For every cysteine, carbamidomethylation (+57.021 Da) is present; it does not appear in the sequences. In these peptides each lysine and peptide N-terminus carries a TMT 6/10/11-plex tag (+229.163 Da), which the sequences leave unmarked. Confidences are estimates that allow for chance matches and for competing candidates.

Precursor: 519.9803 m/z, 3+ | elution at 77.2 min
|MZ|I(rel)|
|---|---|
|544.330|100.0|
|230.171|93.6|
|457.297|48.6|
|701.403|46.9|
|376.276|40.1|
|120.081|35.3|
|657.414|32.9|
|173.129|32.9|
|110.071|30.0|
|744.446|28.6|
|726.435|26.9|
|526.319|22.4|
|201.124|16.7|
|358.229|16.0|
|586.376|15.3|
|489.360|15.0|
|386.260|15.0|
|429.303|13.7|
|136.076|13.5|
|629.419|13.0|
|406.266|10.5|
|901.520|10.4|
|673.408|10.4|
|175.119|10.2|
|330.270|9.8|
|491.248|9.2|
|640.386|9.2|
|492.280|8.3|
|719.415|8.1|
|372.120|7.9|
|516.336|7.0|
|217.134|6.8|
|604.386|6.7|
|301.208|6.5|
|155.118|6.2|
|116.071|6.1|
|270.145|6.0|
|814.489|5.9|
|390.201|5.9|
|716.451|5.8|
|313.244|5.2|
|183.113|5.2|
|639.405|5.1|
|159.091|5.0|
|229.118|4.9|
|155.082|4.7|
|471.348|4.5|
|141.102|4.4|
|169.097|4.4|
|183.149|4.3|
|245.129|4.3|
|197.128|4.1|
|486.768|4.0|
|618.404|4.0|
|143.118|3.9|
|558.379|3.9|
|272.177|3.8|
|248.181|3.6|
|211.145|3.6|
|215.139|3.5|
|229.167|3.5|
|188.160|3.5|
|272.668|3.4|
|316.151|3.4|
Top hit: unidentified
Neutral mass: 1556.919 Da

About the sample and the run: The sample under study is from Synechococcus elongatus PCC 7942 = FACHB-805. Pellet and supernatant proteins chloroform-methanol extracted, trypsin digested, TMT labelled and fractionated; nano C18 Reprosil column, 180 min ACN gradient, Orbitrap Fusion Lumos DDA top20 HCD. Sample conditions: strain: PCC 7942; time: dawn; extract: insoluble pellet fraction. Digestion of the proteins employed trypsin. The mass spectrometer used was Orbitrap Fusion Lumos, with HCD as the fragmentation method.